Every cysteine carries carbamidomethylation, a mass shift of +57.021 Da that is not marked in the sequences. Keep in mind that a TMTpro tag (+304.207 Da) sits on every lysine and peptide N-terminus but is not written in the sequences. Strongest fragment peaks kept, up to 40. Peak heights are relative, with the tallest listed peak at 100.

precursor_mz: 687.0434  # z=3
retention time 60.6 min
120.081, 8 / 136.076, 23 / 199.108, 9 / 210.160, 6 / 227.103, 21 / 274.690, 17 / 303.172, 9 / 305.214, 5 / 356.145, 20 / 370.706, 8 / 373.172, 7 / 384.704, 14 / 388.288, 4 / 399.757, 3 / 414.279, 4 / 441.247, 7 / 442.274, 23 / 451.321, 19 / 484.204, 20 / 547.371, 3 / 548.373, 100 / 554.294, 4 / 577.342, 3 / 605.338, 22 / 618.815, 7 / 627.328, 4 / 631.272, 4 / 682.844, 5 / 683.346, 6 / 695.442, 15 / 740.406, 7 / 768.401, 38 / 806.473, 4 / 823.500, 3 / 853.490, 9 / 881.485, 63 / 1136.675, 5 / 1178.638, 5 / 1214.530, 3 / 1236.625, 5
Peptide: HYYLPEEQFPK
Chance of being right: 0.99
Not ruled out: none in contention
Chemical formula: C86[13C]14H145N17[15N]4O25 | Calculated mass: 2058.1072 Da | Error: +0.6 ppm | Explained intensity: 92% | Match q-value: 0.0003 | Protein: Sodium/potassium-transporting ATPase subunit alpha-3 (Atp1a3, Q6PIC6) | Protein positions: 547-557 | Taxon: Mus musculus | Specificity: one end was not made by the enzyme
Fragment annotation: 120.081 -> Imm-F, 136.076 -> Imm-Y, 199.108 -> internal PE-28, 227.103 -> internal PE, 274.690 -> y(2)(2+), 303.172 -> b(2)(2+), 305.214 -> intact tag, 356.145 -> internal PEE, 384.704 -> b(3)(2+), 414.279 -> a(1), 441.247 -> b(4)(2+), 442.274 -> b(1), 451.321 -> y(1), 484.204 -> internal PEEQ, 548.373 -> y(2), 554.294 -> b(6)(2+), 577.342 -> a(2), 605.338 -> b(2), 618.815 -> b(7)(2+), 631.272 -> internal PEEQF, 682.844 -> b(8)(2+), 683.346 -> b(8)(2+) M+1, 695.442 -> y(3), 740.406 -> a(3), 768.401 -> b(3), 806.473 -> y(4)-17, 823.500 -> y(4), 853.490 -> a(4), 881.485 -> b(4), 1178.638 -> y(7), 1236.625 -> b(7)

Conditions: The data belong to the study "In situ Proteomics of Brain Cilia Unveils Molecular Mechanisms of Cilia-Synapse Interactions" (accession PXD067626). Source species: Mus musculus. The sample: extract: streptavidin-enriched biotinylated proteins; fraction: fraction 6. Digestion of the proteins employed trypsin. The method of fragmentation was HCD.